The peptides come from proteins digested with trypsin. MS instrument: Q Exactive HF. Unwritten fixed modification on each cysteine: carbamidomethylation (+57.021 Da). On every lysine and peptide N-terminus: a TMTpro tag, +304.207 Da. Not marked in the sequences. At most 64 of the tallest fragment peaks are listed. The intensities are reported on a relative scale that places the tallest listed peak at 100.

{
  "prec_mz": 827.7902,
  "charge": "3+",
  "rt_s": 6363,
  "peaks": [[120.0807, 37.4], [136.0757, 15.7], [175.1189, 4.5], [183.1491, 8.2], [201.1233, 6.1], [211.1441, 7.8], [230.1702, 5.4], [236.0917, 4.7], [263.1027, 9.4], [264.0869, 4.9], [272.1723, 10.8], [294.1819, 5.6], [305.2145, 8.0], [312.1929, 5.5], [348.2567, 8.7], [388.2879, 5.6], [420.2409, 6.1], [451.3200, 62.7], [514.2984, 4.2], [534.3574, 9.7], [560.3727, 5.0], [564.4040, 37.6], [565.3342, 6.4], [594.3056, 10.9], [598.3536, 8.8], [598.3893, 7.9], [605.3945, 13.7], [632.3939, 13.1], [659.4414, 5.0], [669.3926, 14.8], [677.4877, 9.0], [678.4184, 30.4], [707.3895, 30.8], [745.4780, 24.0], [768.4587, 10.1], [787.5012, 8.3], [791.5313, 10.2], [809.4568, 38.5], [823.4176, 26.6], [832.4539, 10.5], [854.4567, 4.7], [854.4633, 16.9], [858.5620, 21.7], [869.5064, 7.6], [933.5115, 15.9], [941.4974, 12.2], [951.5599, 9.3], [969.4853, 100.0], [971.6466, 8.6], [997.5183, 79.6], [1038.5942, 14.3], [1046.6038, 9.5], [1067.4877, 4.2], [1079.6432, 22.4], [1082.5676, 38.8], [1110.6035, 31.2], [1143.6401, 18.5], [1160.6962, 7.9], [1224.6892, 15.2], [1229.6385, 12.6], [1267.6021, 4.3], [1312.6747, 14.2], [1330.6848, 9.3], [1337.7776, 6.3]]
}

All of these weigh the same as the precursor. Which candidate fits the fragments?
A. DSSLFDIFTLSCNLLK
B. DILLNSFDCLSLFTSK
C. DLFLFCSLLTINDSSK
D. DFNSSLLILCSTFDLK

Final answer: A, DSSLFDIFTLSCNLLK. Matching b and y ions: 14 for A, 2 for B, 3 for C and 3 for D.

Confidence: 0.99
Peak annotations: 451.3200 y1; 564.4040 y2; 677.4877 y3; 791.5313 y4; 951.5599 y5; 1038.5942 y6; 420.2409 b1; 594.3056 b3; 707.3895 b4; 854.4567 b5; 969.4853 b6; 1082.5676 b7; 1229.6385 b8; 1330.6848 b9; 1312.6747 b9-H2O; 120.0807 immonium F; 305.2145 tag ion